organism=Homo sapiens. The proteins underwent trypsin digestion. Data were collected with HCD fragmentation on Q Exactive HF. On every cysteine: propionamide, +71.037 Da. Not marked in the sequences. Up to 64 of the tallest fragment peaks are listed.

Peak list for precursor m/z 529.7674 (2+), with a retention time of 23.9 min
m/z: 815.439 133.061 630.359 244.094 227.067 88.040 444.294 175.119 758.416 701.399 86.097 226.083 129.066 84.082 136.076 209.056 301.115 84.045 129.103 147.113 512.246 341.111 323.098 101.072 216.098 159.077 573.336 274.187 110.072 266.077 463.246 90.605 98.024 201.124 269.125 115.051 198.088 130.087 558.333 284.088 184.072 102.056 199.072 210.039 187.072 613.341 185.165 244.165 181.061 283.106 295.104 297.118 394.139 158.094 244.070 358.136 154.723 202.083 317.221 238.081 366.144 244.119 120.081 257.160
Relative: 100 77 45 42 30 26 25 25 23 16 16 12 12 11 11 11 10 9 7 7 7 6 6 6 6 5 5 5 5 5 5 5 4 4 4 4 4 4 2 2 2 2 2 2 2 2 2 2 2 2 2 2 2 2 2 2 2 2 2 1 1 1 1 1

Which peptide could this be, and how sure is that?
DQGGAGEGLVR
Assignment confidence: 99%

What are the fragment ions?
84.045 = immonium E-H2O | 86.097 = immonium L/I | 88.040 = a(1) | 101.072 = immonium Q | 102.056 = immonium E | 115.051 = internal GG | 129.066 = internal GA | 158.094 = y(1)-NH3 | 159.077 = internal GE-CO | 175.119 = y(1) | 187.072 = internal GE | 216.098 = a(2) | 226.083 = b(2)-H2O | 227.067 = b(2)-NH3 | 244.094 = b(2) | 257.160 = y(2)-NH3 | 274.187 = y(2) | 283.106 = b(3)-H2O | 284.088 = b(3)-NH3 | 301.115 = b(3) | 341.111 = b(4)-NH3 | 358.136 = b(4) | 444.294 = y(4) | 463.246 = y(10)-H2O++ | 573.336 = y(5) | 630.359 = y(6) | 701.399 = y(7) | 758.416 = y(8) | 815.439 = y(9)

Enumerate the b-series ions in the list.
b2, b3 and b4.

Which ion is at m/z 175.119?
m/z: 175.119 | Ion: y(1) | Description: the last residue (R), charge 1+

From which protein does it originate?
Microtubule-associated protein 2 (MAP2, P11137), residues 33 to 43.